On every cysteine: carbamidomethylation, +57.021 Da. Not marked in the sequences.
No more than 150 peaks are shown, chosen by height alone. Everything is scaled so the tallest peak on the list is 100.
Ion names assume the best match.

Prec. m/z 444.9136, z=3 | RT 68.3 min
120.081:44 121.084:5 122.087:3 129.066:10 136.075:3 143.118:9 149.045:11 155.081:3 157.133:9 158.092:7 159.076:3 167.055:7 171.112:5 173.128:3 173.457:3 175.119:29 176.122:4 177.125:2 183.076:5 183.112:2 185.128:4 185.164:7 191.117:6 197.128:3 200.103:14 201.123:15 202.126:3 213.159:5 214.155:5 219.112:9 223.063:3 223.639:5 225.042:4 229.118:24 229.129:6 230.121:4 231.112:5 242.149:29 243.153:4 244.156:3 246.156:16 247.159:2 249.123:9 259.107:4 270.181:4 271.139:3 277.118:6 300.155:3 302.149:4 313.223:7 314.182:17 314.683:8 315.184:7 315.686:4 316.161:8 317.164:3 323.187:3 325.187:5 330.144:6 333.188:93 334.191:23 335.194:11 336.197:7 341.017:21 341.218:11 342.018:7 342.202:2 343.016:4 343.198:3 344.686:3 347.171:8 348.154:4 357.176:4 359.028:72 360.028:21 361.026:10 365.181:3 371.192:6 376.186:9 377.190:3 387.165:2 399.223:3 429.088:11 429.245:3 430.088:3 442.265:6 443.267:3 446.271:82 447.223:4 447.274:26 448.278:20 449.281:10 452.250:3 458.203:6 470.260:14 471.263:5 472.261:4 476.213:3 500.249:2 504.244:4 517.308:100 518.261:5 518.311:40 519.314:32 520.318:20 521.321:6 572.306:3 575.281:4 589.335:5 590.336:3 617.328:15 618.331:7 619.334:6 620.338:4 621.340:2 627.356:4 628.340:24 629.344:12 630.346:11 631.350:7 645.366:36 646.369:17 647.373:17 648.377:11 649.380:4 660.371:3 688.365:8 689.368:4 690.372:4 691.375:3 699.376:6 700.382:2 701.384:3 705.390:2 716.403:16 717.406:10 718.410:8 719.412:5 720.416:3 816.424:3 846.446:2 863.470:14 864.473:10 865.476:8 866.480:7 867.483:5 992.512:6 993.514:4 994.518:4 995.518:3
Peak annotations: 175.119 (y1+ +R), 246.156 (y2+ +A), 333.188 (y3+ +S), 223.639 (y4++ +L), 517.308 (y5+ +A), 645.366 (y6+ +Q), 323.187 (y6++), 716.403 (y7+ +A), 863.470 (y8+ +F), 992.512 (y9+ +E), 129.066 (b2+ +AG), 242.149 (b3+ +I), 341.218 (b4+ +V), 470.260 (b5+ +E), 617.328 (b6+ +F), 688.365 (b7+ +A), 816.424 (b8+ +Q), 158.092 (y1-NH3+), 229.129 (y2-NH3+), 316.161 (y3-NH3+), 429.245 (y4-NH3+), 627.356 (y6-H2O+), 628.340 (y6-NH3+), 314.182 (y6-H2O++), 699.376 (y7-NH3+), 846.446 (y8-NH3+), 452.250 (b5-H2O+), 214.155 (a3+), 313.223 (a4+), 442.265 (a5+), 589.335 (a6+), 660.371 (a7+), 143.118 (internal GI-CO), 157.133 (internal AL-CO), 159.076 (internal SA), 171.112 (internal GI), 173.128 (internal LS-CO), 183.112 (internal LS-H2O), 185.128 (internal AL), 185.164 (internal IV-CO), 191.117 (internal FA-CO), 200.103 (internal AQ), 201.123 (internal LS), 213.159 (internal IV), 219.112 (internal FA), 229.118 (internal VE), 249.123 (internal EF-CO), 259.107 (internal EF-H2O), 270.181 (internal GIV), 271.139 (internal AQA), 277.118 (internal EF), 330.144 (internal EFA-H2O), 342.202 (internal IVE), 343.198 (internal ALSA), 347.171 (internal FAQ), 348.154 (internal EFA), 376.186 (internal VEF), 399.223 (internal GIVE), 447.223 (internal VEFA), 476.213 (internal EFAQ), 120.081 (imm. F), 121.084 (imm. F M+1), 176.122 (y1+ M+1), 202.126 (internal LS M+1), 230.121 (internal VE M+1), 243.153 (b3+ M+1), 247.159 (y2+ M+1), 314.683 (y6-H2O++ M+1), 315.184 (y6-H2O++ M+2), 315.686 (y6-H2O++ M+3), 317.164 (y3-NH3+ M+1), 334.191 (y3+ M+1), 335.194 (y3+ M+2), 377.190 (internal VEF M+1), 443.267 (a5+ M+1), 471.263 (b5+ M+1), 518.311 (y5+ M+1), 590.336 (a6+ M+1), 618.331 (b6+ M+1), 619.334 (b6+ M+2), 620.338 (b6+ M+3), 629.344 (y6-NH3+ M+1), 646.369 (y6+ M+1), 689.368 (b7+ M+1), 690.372 (b7+ M+2), 691.375 (b7+ M+3), 700.382 (y7-NH3+ M+1), 717.406 (y7+ M+1), 718.410 (y7+ M+2), 719.412 (y7+ M+3), 864.473 (y8+ M+1), 865.476 (y8+ M+2), 866.480 (y8+ M+3), 993.514 (y9+ M+1), 994.518 (y9+ M+2), 995.518 (y9+ M+3)
Peptide candidates: {"AGIVEFAQALSAR": "99%"}
Monoisotopic mass: 1331.7197 Da; Cleavages seen: 11 of 12; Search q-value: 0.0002; Measured neutral mass: 1331.719 Da; Stretches of unproven order: A1-G2

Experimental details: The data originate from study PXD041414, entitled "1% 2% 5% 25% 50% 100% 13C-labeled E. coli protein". The sample is from Escherichia coli. Conditions of this sample: material: cells; medium: M9 minimal medium with glucose; extract: TCA-acetone protein extract, FASP tryptic digest; treatment: 13C-glucose labelling; dose: 5% 13C atom abundance. Digested with trypsin. Spectra were recorded on Orbitrap Fusion using HCD fragmentation.